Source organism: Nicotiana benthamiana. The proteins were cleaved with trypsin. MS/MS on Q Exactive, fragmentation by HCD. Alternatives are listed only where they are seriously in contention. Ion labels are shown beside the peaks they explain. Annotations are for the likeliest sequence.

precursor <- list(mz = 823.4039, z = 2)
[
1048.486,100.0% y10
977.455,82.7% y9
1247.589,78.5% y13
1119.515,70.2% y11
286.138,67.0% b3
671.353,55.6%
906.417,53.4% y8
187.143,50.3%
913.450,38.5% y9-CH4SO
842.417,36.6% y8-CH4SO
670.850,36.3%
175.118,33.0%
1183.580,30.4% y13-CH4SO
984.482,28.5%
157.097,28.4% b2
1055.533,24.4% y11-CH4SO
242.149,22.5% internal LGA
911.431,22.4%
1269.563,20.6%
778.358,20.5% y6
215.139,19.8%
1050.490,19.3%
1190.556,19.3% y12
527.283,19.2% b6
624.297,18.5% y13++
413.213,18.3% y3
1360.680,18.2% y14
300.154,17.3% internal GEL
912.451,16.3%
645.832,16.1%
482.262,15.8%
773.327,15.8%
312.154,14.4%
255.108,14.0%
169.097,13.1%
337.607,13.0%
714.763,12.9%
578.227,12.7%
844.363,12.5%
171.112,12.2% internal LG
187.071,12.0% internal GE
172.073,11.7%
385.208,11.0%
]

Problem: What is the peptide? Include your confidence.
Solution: VGELGAAAAGAFAM[Oxidation]HEK, very high

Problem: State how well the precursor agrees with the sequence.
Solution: theoretical_mz=823.4038; error=+0.2 ppm.